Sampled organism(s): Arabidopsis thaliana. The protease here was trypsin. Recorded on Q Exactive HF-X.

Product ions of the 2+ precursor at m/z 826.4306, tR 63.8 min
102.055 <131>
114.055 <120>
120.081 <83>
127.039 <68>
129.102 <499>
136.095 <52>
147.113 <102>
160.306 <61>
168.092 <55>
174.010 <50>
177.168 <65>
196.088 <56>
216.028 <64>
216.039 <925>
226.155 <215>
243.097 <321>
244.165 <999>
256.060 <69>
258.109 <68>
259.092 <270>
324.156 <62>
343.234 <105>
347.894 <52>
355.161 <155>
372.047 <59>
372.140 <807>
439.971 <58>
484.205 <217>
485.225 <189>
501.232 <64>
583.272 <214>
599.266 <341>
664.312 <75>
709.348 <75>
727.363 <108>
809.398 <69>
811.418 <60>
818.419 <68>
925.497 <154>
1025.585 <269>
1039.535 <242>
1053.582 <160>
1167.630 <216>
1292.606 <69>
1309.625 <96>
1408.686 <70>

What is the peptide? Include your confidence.
(ac)-AEEIKNVPEQEVPK
Chance of being right: 99%

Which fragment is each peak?
Imm-E: 102.06
b1: 114.06
y1-H2O: 129.10
y1: 147.11
y2-H2O: 226.16
b2: 243.10
y2: 244.17
int(EQ): 258.11
int(EE): 259.09
y3: 343.23
int(PEQ): 355.16
b3: 372.14
int(PEQE): 484.21
b4: 485.23
int(PEQEV): 583.27
b6-H2O: 709.35
b6: 727.36
b7-NH3: 809.40
y8: 925.50
y9: 1039.54
y10: 1167.63
b11-NH3: 1292.61
b11: 1309.63
b12: 1408.69

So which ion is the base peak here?
The signal at m/z 244.165 is annotated y2: the last 2 residues (PK), charge 1+.

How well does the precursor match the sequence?
By calculation the m/z is 826.4305, which means an error of +0.1 ppm.

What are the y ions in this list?
y1, y2, y3, y8, y9 and y10.

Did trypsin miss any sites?
After K5; 1 in total.